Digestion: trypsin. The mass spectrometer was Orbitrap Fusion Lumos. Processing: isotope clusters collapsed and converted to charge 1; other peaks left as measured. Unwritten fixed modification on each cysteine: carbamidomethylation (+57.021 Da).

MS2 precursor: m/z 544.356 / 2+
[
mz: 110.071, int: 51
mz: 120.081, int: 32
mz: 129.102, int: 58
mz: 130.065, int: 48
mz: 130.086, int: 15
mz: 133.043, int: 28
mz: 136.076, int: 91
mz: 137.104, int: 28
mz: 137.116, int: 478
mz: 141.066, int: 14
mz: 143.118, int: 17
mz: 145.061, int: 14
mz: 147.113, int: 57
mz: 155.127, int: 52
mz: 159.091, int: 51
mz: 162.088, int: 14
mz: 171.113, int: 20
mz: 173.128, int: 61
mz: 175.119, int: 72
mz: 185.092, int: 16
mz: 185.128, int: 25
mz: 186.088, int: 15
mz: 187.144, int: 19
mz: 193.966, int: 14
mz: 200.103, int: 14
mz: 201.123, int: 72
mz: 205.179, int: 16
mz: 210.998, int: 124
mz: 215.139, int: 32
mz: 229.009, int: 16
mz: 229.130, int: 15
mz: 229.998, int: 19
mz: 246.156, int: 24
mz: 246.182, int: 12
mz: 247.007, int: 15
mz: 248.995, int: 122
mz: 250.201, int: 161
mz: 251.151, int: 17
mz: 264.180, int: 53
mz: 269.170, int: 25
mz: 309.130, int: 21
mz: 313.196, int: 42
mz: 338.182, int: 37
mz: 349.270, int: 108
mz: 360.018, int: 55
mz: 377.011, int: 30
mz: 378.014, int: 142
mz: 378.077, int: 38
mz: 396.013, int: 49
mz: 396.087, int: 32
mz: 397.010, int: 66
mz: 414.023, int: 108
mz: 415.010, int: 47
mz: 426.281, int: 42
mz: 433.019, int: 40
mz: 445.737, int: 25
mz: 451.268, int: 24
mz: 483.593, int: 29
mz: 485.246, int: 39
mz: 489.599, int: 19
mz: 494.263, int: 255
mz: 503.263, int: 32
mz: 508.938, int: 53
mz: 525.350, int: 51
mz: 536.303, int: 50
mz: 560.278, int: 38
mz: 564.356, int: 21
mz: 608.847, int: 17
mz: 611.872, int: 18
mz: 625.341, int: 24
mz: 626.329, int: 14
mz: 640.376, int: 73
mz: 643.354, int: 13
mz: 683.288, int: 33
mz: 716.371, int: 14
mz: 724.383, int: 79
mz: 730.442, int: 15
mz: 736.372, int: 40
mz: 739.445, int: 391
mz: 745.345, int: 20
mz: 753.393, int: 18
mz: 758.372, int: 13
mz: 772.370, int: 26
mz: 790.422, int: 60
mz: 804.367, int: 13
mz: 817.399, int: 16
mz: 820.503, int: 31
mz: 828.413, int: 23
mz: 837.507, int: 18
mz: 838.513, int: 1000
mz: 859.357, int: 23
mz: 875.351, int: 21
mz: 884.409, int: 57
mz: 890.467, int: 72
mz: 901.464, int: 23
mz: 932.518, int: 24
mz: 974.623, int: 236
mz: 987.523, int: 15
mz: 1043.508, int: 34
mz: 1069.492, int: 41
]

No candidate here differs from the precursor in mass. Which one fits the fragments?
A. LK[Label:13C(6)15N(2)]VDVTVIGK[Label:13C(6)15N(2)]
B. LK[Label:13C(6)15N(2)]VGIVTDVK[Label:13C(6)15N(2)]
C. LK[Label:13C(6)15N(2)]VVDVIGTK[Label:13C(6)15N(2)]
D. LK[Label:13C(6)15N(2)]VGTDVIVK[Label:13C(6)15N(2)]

LK[Label:13C(6)15N(2)]VVDVIGTK[Label:13C(6)15N(2)], option C. Compare the matched b and y ions: 7 for A, 6 for B, 10 for C and 6 for D.

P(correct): 99%
Peak identities:
m/z 137.12: y1-H2O
m/z 155.13: y1
m/z 250.20: b2
m/z 313.20: y3
m/z 349.27: b3
m/z 426.28: y4
m/z 525.35: y5
m/z 640.38: y6
m/z 739.45: y7
m/z 820.50: y8-H2O
m/z 838.51: y8
m/z 974.62: y9